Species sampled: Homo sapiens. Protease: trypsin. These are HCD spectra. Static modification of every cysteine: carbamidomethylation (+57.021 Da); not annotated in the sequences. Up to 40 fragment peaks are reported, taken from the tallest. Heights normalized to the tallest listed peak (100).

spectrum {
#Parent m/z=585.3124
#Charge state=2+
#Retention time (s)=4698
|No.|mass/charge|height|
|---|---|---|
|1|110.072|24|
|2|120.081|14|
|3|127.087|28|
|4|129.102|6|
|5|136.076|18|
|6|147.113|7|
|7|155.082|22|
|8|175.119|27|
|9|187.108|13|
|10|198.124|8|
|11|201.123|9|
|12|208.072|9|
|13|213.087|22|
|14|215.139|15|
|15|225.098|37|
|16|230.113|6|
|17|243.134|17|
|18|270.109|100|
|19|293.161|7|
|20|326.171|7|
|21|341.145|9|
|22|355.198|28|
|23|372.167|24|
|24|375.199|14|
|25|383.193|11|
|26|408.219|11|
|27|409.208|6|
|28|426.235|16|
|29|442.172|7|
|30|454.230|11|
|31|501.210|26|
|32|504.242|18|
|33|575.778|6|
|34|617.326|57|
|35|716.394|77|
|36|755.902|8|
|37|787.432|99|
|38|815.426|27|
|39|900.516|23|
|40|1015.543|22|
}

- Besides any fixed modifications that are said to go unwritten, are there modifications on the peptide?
  Yes, the peptide is modified: deamidation on Q8.

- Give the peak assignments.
  175.119 [y1 +R] | 375.199 [y3 +AE] | 504.242 [y4 +Q(deam)] | 617.326 [y5 +L] | 716.394 [y6 +V] | 787.432 [y7 +A] | 900.516 [y8 +L] | 1015.543 [y9 +D] | 155.082 [b2 +GP] | 270.109 [b3 +D] | 383.193 [b4 +L] | 454.230 [b5 +A] | 127.087 [a2] | 355.198 [a4] | 426.235 [a5] | 213.087 [internal PD] | 215.139 [internal LQ(deam)-CO] | 243.134 [internal LQ(deam)] | 326.171 [internal PDL]

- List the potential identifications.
  GPDLAVLQ(deam)AER
Posterior probability: 99%
Could also be: none in contention

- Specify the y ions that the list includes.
  y1, y3, y4, y5, y6, y7, y8 and y9.

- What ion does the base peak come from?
  Ion b3 is the peak at m/z 270.109: the first 3 residues (GPD), charge 1+.

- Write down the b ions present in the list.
  b2, b3, b4 and b5.